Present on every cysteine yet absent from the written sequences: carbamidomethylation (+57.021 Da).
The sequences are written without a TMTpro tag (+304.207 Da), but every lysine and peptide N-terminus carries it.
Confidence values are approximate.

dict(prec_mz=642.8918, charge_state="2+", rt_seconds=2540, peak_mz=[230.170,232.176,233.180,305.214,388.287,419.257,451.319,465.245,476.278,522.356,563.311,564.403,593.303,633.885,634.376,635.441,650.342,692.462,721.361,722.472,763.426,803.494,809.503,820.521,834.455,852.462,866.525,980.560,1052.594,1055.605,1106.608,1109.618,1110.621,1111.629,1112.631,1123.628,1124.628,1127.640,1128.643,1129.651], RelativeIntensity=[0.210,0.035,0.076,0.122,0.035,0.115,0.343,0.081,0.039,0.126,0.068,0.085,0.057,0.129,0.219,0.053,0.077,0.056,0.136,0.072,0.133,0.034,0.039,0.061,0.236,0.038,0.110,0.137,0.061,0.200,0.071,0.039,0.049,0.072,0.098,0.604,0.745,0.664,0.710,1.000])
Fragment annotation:
ion	m/z
y1	451.319
y2	522.356
y3	635.441
y4	722.472
y5	809.503
y6	866.525
b1	419.257
b2	476.278
b3	563.311
b4	650.342
b5	763.426
b6	834.455
precursor-H2O^2	633.885
precursor-NH3^2	634.376
whole tag	305.214
Interpretation: NGSSLAK
Confidence in the match: almost certain, 99%
Modified residues: only the fixed ones
Calculated monoisotopic mass: 1283.7694 Da
Matched intensity: 26%
Protein match: Histone H1.10 (H1-10, Q92522)
Protein positions: 63-69
Taxon: Homo sapiens
Precursor neutral mass: 1283.769 Da

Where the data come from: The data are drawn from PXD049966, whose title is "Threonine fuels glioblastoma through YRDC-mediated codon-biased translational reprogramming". The sample was prepared from Homo sapiens. The study asks how threonine and the tRNA t6A-modifying enzyme YRDC support elevated translation in glioblastoma stem cells. Proteomes of patient-derived glioblastoma stem cells grown in control or threonine-altered medium were compared using multiplexed TMTpro labelling. Conditions of this sample: strain: GSC456; material: glioblastoma stem cells; health: glioblastoma; fraction: 04. Proteins were cut into peptides with trypsin. Instrument and fragmentation method: Orbitrap Fusion Lumos, HCD.